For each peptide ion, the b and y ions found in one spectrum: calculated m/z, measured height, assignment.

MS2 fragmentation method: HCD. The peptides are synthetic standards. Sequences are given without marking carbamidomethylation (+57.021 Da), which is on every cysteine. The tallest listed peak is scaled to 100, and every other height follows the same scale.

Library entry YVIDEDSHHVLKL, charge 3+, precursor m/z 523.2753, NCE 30
BEGIN PEAKS
132.102=17 [y1]
187.144=1 [y3(2+)]
260.197=34 [y2]
263.139=41 [b2]
373.281=9 [y3]
417.253=7 [y7(2+)]
472.349=4 [y4]
474.767=4 [y8(2+)]
539.288=14 [y9(2+)]
548.738=2 [b9(2+)]
596.801=61 [y10(2+)]
609.408=8 [y5]
653.344=100 [y11(2+)]
746.467=3 [y6]
833.499=3 [y7]
948.526=4 [y8]
1077.569=3 [y9]
1096.469=3 [b9]
1192.596=10 [y10]
END PEAKS

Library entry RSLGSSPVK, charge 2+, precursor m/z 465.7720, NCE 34
BEGIN PEAKS
147.113=46 [y1]
246.181=5 [y2]
294.659=3 [b6(2+)]
343.185=2 [b7(2+)]
343.234=11 [y3]
357.224=1 [b3]
414.246=4 [b4]
430.266=2 [y4]
501.278=7 [b5]
574.320=2 [y6]
588.310=100 [b6]
685.363=4 [b7]
774.436=2 [y8]
784.431=36 [b8]
END PEAKS

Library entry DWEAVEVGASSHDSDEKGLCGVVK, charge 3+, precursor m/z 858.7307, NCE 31
BEGIN PEAKS
147.113=11 [y1]
246.181=14 [y2]
302.114=100 [b2]
345.250=4 [y3]
402.271=15 [y4]
431.156=62 [b3]
502.193=51 [b4]
562.302=11 [y5]
601.262=11 [b5]
653.819=3 [y12(2+)]
722.348=8 [y13(2+)]
730.304=10 [b6]
732.407=16 [y7]
765.865=9 [y14(2+)]
809.380=14 [y15(2+)]
844.899=11 [y16(2+)]
860.502=5 [y8]
873.410=42 [y17(2+)]
922.944=26 [y18(2+)]
987.465=39 [y19(2+)]
989.545=15 [y9]
1037.000=16 [y20(2+)]
1072.518=13 [y21(2+)]
1104.572=5 [y10]
1137.039=9 [y22(2+)]
1191.604=11 [y11]
1306.631=12 [y12]
1443.690=7 [y13]
1530.722=4 [y14]
END PEAKS

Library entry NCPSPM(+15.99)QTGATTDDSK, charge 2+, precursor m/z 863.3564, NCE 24
BEGIN PEAKS
147.113=1 [y1]
234.145=5 [y2]
275.081=35 [b2]
349.172=3 [y3]
372.134=2 [b3]
459.166=8 [b4]
464.199=1 [y4]
565.246=3 [y5]
634.277=22 [y12(2+)]
666.294=5 [y6]
677.793=2 [y13(2+)]
703.254=1 [b6]
726.320=100 [y14(2+)]
737.331=2 [y7]
794.353=7 [y8]
806.335=15 [y15(2+)]
895.400=6 [y9]
932.360=2 [b8]
1023.459=2 [y10]
1060.419=1 [b10]
1267.547=22 [y12]
1354.579=4 [y13]
1377.541=1 [b13]
1451.632=38 [y14]
1492.568=2 [b14]
END PEAKS

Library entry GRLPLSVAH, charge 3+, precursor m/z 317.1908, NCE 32
BEGIN PEAKS
156.077=91 [y1]
212.637=1 [b4(2+)]
214.130=64 [b2]
227.114=41 [y2]
326.182=4 [y3]
327.214=100 [b3]
413.214=13 [y4]
424.267=1 [b4]
537.351=3 [b5]
END PEAKS

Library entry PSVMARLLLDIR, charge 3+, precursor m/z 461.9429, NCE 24
BEGIN PEAKS
175.119=3 [y1]
185.092=14 [b2]
284.160=5 [b3]
288.203=92 [y2]
321.673=1 [b6(2+)]
434.757=6 [b8(2+)]
485.314=4 [y8(2+)]
491.299=1 [b9(2+)]
516.314=3 [y4]
548.813=50 [b10(2+)]
550.834=19 [y9(2+)]
600.368=45 [y10(2+)]
643.884=100 [y11(2+)]
END PEAKS

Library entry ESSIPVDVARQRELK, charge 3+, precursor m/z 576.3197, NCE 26
BEGIN PEAKS
217.082=2 [b2]
304.114=3 [b3]
500.307=2 [y8(2+)]
557.820=2 [y9(2+)]
607.354=2 [y10(2+)]
655.881=100 [y11(2+)]
712.423=2 [y12(2+)]
755.939=8 [y13(2+)]
799.455=2 [y14(2+)]
END PEAKS